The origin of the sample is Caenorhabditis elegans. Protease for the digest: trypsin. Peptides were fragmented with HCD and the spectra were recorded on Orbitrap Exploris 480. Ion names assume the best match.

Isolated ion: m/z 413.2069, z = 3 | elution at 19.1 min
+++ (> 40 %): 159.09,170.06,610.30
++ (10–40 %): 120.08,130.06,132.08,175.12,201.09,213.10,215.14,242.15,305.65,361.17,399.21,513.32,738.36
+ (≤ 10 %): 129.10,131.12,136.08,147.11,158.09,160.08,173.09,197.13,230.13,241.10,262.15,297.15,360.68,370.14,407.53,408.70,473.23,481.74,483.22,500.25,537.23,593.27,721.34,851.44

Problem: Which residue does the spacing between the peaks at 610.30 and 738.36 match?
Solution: A residue mass of 128.06, that of glutamine (Q), matches the observed gap of 128.06.

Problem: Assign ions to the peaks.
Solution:
| m/z | ion |
|---|---|
| 159.09 | Imm-W |
| 173.09 | internal-AE-28 |
| 175.12 | y1 |
| 201.09 | internal-AE |
| 230.13 | a2 |
| 242.15 | internal-LQ |
| 262.15 | y2 |
| 305.65 | y5^2+ |
| 360.68 | y6-18^2+ |
| 361.17 | y6-17^2+ |
| 399.21 | y3 |
| 407.53 | p-17^3+ |
| 481.74 | y8-18^2+ |
| 500.25 | b4 |
| 610.30 | y5 |
| 721.34 | y6-17 |
| 738.36 | y6 |
| 851.44 | y7 |

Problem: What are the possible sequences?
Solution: WAELQPNHSR, probability 0.99

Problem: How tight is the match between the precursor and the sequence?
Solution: The error is -0.9 ppm relative to the theoretical m/z of 413.2073.